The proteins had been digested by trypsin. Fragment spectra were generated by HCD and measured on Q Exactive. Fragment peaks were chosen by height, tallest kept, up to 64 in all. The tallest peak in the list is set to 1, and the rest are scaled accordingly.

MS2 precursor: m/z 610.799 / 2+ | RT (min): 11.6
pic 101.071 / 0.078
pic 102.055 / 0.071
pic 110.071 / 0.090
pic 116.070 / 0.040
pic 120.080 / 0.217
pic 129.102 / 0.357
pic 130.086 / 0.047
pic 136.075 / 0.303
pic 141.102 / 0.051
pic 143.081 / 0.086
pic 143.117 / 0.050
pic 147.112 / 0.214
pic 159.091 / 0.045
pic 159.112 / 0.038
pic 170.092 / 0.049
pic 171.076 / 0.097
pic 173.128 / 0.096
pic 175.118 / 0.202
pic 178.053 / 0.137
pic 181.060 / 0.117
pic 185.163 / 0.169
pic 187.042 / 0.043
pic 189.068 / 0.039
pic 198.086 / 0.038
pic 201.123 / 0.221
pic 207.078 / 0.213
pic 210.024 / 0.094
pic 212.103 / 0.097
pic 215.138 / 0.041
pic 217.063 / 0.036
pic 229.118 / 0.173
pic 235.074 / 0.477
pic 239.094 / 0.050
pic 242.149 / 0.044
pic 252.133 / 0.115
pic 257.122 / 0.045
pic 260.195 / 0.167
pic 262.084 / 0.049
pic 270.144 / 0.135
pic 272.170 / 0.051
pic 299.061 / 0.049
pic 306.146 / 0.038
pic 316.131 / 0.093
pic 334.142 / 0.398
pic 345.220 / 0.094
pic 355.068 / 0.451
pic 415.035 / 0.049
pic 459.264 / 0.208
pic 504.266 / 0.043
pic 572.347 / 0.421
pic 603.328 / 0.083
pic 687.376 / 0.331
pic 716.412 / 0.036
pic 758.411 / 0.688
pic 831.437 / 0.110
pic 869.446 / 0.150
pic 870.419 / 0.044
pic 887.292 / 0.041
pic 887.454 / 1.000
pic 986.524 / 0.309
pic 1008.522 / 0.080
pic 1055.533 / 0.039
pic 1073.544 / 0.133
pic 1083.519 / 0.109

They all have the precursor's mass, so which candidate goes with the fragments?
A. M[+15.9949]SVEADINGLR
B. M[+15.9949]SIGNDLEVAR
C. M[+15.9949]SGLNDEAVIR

Chosen: A (M[+15.9949]SVEADINGLR). How many b and y ions match? 11 for A, 5 for B and 4 for C.

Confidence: 99%
Peaks accounted for: 102.055 (imm(E)), 171.076 (b2-CH4SO+), 175.118 (y1+), 201.123 (internal VE-CO), 207.078 (a2+), 217.063 (b2-H2O+), 229.118 (internal VE), 235.074 (b2+), 270.144 (b3-CH4SO+), 306.146 (a3+), 316.131 (b3-H2O+), 334.142 (b3+), 345.220 (y3+), 459.264 (y4+), 572.347 (y5+), 687.376 (y6+), 758.411 (y7+), 869.446 (y8-H2O+), 887.454 (y8+), 986.524 (y9+), 1073.544 (y10+)